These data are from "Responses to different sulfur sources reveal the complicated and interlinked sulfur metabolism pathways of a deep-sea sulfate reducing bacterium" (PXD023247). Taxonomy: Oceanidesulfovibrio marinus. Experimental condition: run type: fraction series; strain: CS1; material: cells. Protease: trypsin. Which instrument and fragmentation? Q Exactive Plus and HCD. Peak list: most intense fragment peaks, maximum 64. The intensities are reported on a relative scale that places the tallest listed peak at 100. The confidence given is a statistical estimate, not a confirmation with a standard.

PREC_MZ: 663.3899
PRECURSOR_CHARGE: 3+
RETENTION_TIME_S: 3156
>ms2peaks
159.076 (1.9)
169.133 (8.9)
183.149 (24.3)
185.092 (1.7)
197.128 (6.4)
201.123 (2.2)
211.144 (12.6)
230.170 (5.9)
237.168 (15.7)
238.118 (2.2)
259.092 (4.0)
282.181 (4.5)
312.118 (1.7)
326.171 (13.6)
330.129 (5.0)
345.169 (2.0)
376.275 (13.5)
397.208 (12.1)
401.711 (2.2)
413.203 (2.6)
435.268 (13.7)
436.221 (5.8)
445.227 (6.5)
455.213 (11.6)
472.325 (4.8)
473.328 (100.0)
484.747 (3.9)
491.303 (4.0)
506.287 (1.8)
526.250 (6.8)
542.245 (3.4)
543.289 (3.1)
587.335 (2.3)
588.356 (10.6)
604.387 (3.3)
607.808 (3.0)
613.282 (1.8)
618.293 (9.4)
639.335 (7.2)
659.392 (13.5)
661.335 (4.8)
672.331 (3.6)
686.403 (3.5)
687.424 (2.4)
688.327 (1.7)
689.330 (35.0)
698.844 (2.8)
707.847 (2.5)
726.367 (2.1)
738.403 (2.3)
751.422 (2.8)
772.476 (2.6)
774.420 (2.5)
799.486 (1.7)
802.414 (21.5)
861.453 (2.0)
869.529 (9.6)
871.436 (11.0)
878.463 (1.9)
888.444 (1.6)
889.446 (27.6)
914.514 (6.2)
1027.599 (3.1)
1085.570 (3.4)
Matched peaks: y1 +K[TMT6plex] at 376.28 | y2 +D at 491.30 | y3 +I at 604.39 | y4 +M[Oxidation] at 751.42 | b4 at 587.34 | b5 +V at 686.40 | b6 +I at 799.49 | b7 +D at 914.51 | y4-CH4SO at 687.42 | tag ion at 230.17
Best hit: [TMT6plex]-SVGNVIDPLIM[Oxidation]IDK[TMT6plex]
Certainty: 0.90
Molecular formula: C83[13C]8H156N18[15N]2O26S
Monoisotopic mass: 1987.1429 Da
Explained intensity: 9%
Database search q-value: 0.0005
Species: Oceanidesulfovibrio marinus
Residues the ladder does not order: S1-N4, P8-I10
Probably mixed in: [TMT6plex]-DESGALSPVEEALVGTPIADPK[TMT6plex] [z=4] - y2 at 473.33 | y3 at 588.36 | b4 at 618.29 | y4 at 659.39 | b5 at 689.33 | y5 at 772.48 | b6 at 802.41 | y6 at 869.53 | b7 at 889.45 | y8 at 1027.60 | b9 at 1085.57